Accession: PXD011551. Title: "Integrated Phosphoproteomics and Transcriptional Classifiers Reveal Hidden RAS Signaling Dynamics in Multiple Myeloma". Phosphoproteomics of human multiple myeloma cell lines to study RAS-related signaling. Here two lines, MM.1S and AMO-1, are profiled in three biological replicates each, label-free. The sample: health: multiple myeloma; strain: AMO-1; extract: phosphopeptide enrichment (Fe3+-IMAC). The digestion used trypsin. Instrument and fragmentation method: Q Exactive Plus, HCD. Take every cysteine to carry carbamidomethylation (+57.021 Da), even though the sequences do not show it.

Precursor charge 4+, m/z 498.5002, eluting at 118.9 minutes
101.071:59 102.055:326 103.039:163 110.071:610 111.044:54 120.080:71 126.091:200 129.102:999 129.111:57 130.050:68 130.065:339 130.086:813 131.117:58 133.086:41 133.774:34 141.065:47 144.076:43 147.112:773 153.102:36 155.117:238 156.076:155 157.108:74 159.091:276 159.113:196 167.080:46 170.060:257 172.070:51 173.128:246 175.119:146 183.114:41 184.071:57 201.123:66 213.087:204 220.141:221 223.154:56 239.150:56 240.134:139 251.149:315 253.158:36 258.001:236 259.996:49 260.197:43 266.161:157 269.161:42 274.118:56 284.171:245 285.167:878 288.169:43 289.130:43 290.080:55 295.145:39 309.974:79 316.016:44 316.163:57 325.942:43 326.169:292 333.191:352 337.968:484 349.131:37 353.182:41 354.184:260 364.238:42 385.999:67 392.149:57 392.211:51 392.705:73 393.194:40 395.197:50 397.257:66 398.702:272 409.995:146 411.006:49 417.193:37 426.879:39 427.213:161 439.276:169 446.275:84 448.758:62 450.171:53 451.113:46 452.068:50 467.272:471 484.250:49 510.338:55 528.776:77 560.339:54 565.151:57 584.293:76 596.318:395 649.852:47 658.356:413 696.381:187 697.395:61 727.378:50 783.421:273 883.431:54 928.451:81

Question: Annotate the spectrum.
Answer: {"y1-H2O": 129.10, "b2": 285.17, "y1-NH3": 130.09, "y1": 147.11, "H immonium": 110.07, "b4-H3PO4": 467.27, "b5-H3PO4": 596.32, "E immonium": 102.06, "b3-H3PO4": 354.18, "y2": 284.17, "y2-H2O": 266.16, "y7": 928.45, "y8++": 528.78, "y9-NH3++": 584.29, "y3": 397.26, "Q immonium": 101.07, "a1": 129.11, "y4": 510.34, "int QKC": 417.19}

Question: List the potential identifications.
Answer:
1. RQS(+79.97)LELQKCEEILHK [0.99]

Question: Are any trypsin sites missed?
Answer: The peptide has 2, after R1 and K8.

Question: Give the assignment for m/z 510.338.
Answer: m/z 510.338 is due to y4, that is, the last 4 residues (ILHK), charge 1+.

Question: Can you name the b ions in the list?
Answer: b2.